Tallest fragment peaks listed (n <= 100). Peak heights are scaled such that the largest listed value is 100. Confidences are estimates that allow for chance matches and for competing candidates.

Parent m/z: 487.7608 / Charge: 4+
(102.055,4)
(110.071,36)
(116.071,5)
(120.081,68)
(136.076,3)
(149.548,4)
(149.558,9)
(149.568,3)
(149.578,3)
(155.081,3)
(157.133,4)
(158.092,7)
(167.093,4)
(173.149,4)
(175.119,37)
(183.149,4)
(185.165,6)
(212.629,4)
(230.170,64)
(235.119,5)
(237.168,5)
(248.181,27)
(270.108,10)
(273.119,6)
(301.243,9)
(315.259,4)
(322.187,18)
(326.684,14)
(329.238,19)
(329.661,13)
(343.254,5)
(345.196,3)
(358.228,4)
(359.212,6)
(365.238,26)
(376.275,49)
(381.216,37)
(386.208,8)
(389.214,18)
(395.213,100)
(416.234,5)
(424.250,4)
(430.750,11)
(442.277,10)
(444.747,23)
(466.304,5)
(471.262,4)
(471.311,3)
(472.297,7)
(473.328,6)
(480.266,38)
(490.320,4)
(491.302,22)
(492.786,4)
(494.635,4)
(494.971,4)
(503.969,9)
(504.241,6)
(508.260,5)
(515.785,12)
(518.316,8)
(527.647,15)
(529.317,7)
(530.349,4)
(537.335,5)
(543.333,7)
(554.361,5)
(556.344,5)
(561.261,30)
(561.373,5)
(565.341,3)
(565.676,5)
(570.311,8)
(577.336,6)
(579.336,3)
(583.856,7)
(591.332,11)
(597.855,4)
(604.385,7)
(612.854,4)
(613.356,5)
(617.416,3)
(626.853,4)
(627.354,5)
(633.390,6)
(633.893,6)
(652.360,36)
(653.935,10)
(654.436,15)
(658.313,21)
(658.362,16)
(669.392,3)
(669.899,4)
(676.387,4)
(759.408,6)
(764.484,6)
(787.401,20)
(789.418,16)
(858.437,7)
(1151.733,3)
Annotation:
175.119	y1 +R
389.214	y3 +VD
504.241	y4 +D
561.261	y5 +G
658.313	y6 +P
329.661	y6²⁺
424.250	b1 +[TMT6plex]-H[Carbamidomethyl]
212.629	b1²⁺
537.335	b2 +L
652.360	b3 +D
326.684	b3²⁺
789.418	b4 +H
395.213	b4²⁺
444.747	b5²⁺ +V
480.266	b6²⁺ +A
515.785	b7²⁺ +A
158.092	y1-NH3
273.119	y2-NH3
386.208	b4-H2O²⁺
471.262	b6-H2O²⁺
155.081	PG internal
270.108	PGD internal
110.071	imm. H
120.081	imm. F
230.170	cleaved tag
Interpretation: [TMT6plex]-H[Carbamidomethyl]LDHVAALFPGDVDR (prob. 90%)
Chemical formula: C84[13C]4H135N24[15N]O25
Monoisotopic mass: 1947.0165 Da
Precursor mass error: -1.3 ppm
Share of listed intensity explained: 49%
Precursor neutral mass: 1947.014 Da
Residues whose order the peaks leave open: L8-F9, V13-D14

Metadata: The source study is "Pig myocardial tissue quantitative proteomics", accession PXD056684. Sampled organism(s): Sus scrofa domesticus. The sample: strain: Large White; material: myocardial tissue. Digest: trypsin. MS/MS on Orbitrap Fusion, fragmentation by HCD.